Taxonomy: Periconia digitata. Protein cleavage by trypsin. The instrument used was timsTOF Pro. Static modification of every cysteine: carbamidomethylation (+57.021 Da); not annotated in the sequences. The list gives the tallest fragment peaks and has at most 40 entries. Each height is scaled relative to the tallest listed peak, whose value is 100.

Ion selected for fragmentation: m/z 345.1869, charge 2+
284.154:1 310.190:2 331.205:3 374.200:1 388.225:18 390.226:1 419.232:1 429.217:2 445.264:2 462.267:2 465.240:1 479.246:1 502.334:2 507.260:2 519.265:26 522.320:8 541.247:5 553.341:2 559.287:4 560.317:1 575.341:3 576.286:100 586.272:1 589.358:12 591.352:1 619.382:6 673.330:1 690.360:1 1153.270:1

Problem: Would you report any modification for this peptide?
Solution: No reportable modification.

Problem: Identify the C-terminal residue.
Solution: Residue: arginine (R).

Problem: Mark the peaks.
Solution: 331.21 = y3 +VGR | 388.23 = y4 +G | 519.27 = y5 +M | 576.29 = y6 +G

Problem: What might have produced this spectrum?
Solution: LGMGVGR
Probability correct: 99%

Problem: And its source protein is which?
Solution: Arf-GAP domain-containing protein (PDIGIT_LOCUS10279, A0A9W4UJL5), residues 329 to 335.

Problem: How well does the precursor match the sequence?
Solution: The computed m/z is 345.1918; the error is therefore -14.2 ppm.